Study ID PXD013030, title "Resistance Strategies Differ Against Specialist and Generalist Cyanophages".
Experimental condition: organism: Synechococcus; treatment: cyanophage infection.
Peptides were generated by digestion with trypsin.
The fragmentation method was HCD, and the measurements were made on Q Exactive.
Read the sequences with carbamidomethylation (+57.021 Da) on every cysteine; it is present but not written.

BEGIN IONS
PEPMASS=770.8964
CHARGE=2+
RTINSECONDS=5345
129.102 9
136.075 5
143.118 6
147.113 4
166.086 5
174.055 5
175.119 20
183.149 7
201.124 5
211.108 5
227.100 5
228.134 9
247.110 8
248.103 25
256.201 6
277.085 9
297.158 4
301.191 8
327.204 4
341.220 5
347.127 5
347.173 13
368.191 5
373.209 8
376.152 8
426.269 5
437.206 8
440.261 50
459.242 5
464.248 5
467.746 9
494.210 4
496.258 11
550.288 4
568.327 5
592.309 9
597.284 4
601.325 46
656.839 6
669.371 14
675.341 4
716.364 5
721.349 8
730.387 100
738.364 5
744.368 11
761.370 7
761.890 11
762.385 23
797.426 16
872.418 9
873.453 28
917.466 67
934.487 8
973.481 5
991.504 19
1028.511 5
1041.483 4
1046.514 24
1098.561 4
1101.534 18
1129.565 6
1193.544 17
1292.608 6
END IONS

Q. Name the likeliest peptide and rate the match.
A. [Gln->pyro-Glu]-QVEPLGHQTQPPAR
How sure: 99%

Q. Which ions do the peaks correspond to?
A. 175.12 y1 | 440.26 y4 | 568.33 y5 | 669.37 y6 | 797.43 y7 | 934.49 y8 | 467.75 y8^2 | 991.50 y9 | 496.26 y9^2 | 601.33 y11^2 | 211.11 b2 | 437.21 b4 | 550.29 b5 | 744.37 b7 | 872.42 b8 | 973.48 b9 | 1101.53 b10 | 917.47 y8-17 | 459.24 y8-17^2 | 656.84 y12-18^2 | 675.34 b13-17^2 | 761.89 prec-18^2 | 762.39 prec-17^2

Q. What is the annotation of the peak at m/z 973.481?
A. The peak at m/z 973.481 comes from b9, that is, the first 9 residues (QVEPLGHQT), charge 1+.